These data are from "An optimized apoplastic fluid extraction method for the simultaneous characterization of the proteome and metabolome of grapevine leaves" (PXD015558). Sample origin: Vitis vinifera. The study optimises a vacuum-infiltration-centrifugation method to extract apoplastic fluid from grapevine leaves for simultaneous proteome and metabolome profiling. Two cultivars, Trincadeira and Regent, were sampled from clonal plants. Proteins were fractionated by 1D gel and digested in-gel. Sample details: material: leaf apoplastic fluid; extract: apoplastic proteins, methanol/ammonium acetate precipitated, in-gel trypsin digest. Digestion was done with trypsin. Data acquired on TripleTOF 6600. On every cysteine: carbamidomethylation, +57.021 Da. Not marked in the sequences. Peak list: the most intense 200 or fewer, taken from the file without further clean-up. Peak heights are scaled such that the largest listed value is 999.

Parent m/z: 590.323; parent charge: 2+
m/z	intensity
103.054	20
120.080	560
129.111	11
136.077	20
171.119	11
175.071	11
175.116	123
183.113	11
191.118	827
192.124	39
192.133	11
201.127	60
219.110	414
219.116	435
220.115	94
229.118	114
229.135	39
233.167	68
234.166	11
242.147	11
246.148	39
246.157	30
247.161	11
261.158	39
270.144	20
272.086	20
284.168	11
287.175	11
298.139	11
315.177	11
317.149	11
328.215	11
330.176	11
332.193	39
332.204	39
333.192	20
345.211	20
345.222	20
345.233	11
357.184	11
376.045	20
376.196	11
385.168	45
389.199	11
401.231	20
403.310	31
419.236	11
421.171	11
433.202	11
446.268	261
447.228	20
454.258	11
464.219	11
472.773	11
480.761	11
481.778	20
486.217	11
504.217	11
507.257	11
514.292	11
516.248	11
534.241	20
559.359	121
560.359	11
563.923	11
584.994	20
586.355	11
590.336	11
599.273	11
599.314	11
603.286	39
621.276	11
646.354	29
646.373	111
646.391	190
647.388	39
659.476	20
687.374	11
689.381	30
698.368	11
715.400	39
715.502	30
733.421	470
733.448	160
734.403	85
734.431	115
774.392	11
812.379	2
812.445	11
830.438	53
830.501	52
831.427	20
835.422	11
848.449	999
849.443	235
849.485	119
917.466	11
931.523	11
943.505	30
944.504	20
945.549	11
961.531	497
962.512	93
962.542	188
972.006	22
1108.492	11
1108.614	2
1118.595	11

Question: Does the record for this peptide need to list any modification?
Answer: Modifications to report: none.

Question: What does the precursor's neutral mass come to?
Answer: 1178.631 Da, obtained as 2 × (m/z − 1.00728).

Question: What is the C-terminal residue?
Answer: Residue: arginine (R).

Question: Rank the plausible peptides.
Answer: AFIDSSITVAR
How sure: near certain, 99%

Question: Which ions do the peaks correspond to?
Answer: 120.080 [Imm-F], 129.111 [Imm-R], 175.071 [internal-SS], 175.116 [y1], 183.113 [internal-SI-H2O], 191.118 [a2], 192.124 [a2+i], 201.127 [internal-SI], 219.110 [b2], 220.115 [b2+i], 229.118 [internal-ID], 229.135 [y2-NH3], 233.167 [internal-FI-CO], 234.166 [internal-FI-CO+i], 246.157 [y2], 247.161 [y2+i], 261.158 [internal-FI], 315.177 [y6-NH3^2], 332.193 [b3], 333.192 [b3+i], 345.222 [y3], 389.199 [internal-SSIT], 446.268 [y4], 447.228 [b4], 472.773 [y9-NH3^2], 516.248 [b5-H2O], 534.241 [b5], 559.359 [y5], 560.359 [y5+i], 603.286 [b6-H2O], 621.276 [b6], 646.391 [y6], 647.388 [y6+i], 715.400 [y7-H2O], 733.421 [y7], 734.431 [y7+i], 830.438 [y8-H2O], 831.427 [y8-NH3], 835.422 [b8], 848.449 [y8], 849.443 [y8+i], 943.505 [y9-H2O], 944.504 [y9-H2O+i], 961.531 [y9], 962.542 [y9+i], 1108.614 [y10]

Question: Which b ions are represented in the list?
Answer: b2, b3, b4, b5, b6 and b8.

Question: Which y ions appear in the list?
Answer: y1, y2, y3, y4, y5, y6, y7, y8, y9 and y10.

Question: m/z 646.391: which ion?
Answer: m/z 646.391 is labelled y6, which refers to the last 6 residues (SITVAR), charge 1+.

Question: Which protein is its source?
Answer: GH18 domain-containing protein (VitviT2T_016823, A0ABY9CUI3), residues 119 to 129; the same sequence is also encoded elsewhere (other genes: 1).